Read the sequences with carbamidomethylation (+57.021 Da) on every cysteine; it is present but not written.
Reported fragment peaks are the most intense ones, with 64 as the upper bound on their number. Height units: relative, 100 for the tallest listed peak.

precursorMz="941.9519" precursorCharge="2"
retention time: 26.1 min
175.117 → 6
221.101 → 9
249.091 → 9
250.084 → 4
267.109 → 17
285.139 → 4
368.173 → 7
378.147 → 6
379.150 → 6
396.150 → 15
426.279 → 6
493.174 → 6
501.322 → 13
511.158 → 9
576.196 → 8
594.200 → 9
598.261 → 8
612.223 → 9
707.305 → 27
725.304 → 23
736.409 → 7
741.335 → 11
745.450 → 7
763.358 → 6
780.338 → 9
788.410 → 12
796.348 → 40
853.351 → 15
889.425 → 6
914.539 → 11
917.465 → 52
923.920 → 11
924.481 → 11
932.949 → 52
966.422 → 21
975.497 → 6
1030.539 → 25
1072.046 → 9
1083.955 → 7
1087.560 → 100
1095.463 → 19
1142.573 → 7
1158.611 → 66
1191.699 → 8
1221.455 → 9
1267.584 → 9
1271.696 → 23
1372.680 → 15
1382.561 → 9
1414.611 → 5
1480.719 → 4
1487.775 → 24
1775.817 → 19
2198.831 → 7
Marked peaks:
175.117  y1
249.091  b2-H2O
267.109  b2
378.147  b3-H2O
396.150  b3
493.174  b4-H2O
501.322  y4
511.158  b4
594.200  b5-H2O
612.223  b5
707.305  b6-H2O
725.304  b6
741.335  b14++
788.410  y7
796.348  b7
853.351  b8
917.465  y8
932.949  precursor-H2O++
966.422  b9
1030.539  y9
1087.560  y10
1095.463  b10
1158.611  y11
1267.584  b12
1271.696  y12
1372.680  y13
1382.561  b13
1487.775  y14
First choice: EHEDTLAGIEATDVVQR (0.99)
Modifications: none
Formula: C78H127N23O31
Theoretical neutral mass: 1881.9068 Da
Error: -9.3 ppm
Matched intensity: 76%
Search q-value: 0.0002
Precursor neutral mass: 1881.889 Da

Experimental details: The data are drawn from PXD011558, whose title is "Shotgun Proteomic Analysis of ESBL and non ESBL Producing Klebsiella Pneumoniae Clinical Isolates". The analysed material came from Klebsiella pneumoniae subsp. pneumoniae KP5-1. Shotgun proteomics of clinical Klebsiella pneumoniae isolates, comparing isolates that produce extended-spectrum beta-lactamase (ESBL) with non-producers. Peptides were generated by digestion with trypsin. Spectra from TripleTOF 5600.